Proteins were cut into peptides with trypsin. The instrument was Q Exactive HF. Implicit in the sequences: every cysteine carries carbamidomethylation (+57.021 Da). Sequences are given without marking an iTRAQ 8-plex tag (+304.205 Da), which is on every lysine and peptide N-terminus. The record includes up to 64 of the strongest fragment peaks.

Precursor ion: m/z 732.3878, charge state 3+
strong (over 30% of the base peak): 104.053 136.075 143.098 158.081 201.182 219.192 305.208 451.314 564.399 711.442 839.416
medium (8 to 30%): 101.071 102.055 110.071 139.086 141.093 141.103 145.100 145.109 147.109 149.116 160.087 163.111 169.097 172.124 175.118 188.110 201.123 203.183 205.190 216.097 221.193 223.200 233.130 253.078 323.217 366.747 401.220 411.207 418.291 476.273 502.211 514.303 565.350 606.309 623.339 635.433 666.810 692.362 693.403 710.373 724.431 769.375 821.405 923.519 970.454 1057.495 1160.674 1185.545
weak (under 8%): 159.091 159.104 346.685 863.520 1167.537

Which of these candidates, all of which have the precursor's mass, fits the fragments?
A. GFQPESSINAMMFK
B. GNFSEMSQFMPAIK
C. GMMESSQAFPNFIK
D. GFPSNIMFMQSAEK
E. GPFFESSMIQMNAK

Chosen: B (GNFSEMSQFMPAIK).

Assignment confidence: confident
Marked peaks: 101.071 imm Q, 102.055 imm E, 104.053 imm M, 305.208 cleaved tag, 366.747 y4²⁺, 451.314 y1, 476.273 b2, 564.399 y2, 606.309 b3-NH3, 623.339 b3, 635.433 y3, 692.362 b4-H2O, 710.373 b4, 821.405 b5-H2O, 839.416 b5, 863.520 y5, 970.454 b6, 1057.495 b7, 1167.537 b8-H2O, 1185.545 b8